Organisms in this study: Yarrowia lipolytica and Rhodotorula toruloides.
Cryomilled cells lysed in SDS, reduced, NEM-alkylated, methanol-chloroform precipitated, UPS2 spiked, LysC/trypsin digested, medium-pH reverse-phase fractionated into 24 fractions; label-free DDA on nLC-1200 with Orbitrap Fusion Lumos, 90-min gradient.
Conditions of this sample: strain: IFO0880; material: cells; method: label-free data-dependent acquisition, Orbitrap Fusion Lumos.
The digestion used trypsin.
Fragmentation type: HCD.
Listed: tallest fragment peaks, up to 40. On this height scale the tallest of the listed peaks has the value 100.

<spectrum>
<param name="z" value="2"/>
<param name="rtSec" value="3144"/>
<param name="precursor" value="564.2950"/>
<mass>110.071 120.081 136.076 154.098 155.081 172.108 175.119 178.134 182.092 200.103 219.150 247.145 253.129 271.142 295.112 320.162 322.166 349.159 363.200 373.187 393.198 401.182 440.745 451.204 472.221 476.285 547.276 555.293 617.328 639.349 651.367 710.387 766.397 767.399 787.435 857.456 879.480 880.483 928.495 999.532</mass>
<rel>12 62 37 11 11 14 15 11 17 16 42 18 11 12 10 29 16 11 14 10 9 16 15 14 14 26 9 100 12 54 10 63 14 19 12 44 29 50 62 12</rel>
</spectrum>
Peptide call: QAAFAYLTSR, secure, 99%
Molecular formula: C51H78N14O15
Calculated mass: 1126.5771 Da
Precursor error: -1.5 ppm
Matched intensity: 61%
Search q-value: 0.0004
Neutral mass: 1126.575 Da
Fragment assignments: 175.119: y1; 363.200: y3; 476.285: y4; 639.349: y5; 710.387: y6; 857.456: y7; 928.495: y8; 999.532: y9; 200.103: b2; 271.142: b3; 182.092: b2-H2O; 253.129: b3-H2O; 401.182: b4-NH3; 472.221: b5-NH3; 172.108: a2; 555.293: precursor-H2O(2+); 120.081: imm F; 136.076: imm Y